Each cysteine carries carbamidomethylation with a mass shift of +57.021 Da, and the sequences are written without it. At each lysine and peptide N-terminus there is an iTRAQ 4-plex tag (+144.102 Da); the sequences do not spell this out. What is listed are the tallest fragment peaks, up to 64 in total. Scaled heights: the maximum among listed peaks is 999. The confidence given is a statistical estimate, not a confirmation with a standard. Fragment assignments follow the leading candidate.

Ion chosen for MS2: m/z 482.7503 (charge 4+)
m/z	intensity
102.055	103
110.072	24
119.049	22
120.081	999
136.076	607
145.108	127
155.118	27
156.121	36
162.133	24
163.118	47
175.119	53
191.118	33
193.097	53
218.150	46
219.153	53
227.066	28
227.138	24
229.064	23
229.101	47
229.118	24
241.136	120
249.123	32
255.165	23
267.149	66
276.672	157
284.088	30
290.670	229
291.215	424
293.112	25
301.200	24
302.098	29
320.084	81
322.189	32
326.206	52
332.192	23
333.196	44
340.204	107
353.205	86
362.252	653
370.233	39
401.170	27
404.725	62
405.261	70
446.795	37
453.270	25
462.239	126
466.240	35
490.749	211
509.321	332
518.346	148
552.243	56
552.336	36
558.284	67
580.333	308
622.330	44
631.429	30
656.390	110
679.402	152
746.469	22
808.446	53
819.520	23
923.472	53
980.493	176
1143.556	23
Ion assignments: y_1 291.22; y_2 362.25; y_3 509.32; y_3^2+ 255.17; y_4 656.39; b_2 353.21; b_3^2+ 241.14; b_4 580.33; b_4^2+ 290.67; b_5 679.40; b_5^2+ 340.20; b_6 808.45; b_6^2+ 404.73; b_7 923.47; b_7^2+ 462.24; b_8 980.49; b_8^2+ 490.75; b_9 1143.56; y_6-NH3^2+ 466.24; a_3 453.27; a_4 552.34; internal-VE 229.12; internal-EDG-H2O 284.09; internal-YE 293.11; internal-EDG 302.10; internal-VEDG 401.17; imm(E) 102.06; imm(H) 110.07; imm(F) 120.08; imm(Y) 136.08; tag ion 145.11
Match: AHQVVEDGYEFFAK
Estimated confidence: near certain
Mods: only the fixed ones
Formula: C84[13C]6H130N20[15N]2O25
Monoisotopic mass: 1926.9719 Da
Share of listed intensity explained: 77%
Bonds covered: 12 of 13
Measured neutral mass: 1926.972 Da

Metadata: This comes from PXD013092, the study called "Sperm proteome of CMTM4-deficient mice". The biological material was derived from Mus musculus. The sample: material: sperm; itraq mix: Cmtm4 knockout and wild type. The proteins underwent trypsin digestion. The instrument used was Q Exactive.